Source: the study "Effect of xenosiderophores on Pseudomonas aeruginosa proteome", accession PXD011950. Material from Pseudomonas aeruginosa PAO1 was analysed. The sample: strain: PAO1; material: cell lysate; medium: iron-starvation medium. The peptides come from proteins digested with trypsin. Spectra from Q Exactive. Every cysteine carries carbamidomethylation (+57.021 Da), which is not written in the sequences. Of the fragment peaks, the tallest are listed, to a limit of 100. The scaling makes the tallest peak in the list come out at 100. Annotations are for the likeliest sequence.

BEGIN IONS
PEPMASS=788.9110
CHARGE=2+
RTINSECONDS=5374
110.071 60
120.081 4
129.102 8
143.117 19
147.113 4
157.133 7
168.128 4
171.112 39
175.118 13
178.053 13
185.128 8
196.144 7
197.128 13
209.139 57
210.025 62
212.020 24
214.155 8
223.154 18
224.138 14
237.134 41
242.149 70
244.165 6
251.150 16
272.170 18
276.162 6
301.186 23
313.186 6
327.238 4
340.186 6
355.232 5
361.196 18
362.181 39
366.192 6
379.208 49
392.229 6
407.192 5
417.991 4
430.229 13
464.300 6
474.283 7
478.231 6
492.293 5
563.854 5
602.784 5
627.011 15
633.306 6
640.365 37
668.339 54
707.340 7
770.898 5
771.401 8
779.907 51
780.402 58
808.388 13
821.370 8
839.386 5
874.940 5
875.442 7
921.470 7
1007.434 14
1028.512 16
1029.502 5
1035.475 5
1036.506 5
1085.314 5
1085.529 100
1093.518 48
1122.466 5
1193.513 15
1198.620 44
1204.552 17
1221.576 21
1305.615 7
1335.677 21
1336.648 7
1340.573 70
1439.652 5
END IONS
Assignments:
mz,ion
147.113,y1 +K
244.165,y2 +P
301.186,y3 +G
430.229,y4 +E
640.365,y6 +PL
771.401,y7 +M
1028.512,y10 +GEA
1085.529,y11 +G
1198.620,y12 +I
1335.677,y13 +H
668.339,y13^2
242.149,b2 +QI
379.208,b3 +H
492.293,b4 +I
129.102,y1-H2O
224.138,b2-H2O
361.196,b3-H2O
362.181,b3-NH3
474.283,b4-H2O
707.340,b14-NH3^2
214.155,a2
464.300,a4
779.907,p-H2O^2
780.402,p-NH3^2
143.117,internal-IG-CO
171.112,internal-IG
223.154,internal-IH-CO
251.150,internal-IH
340.186,internal-PLE
110.071,immonium H
Putative peptide: QIHIGGEAMPLEGPK (confidence 99%)
Modifications: none; Formula: C69H113N19O21S; Error: -0.3 ppm; Share of listed intensity explained: 57%; Bond coverage: 10 of 14; Neutral mass: 1575.807 Da; Order taken from the database: Q1-I2, G6-A8, P10-L11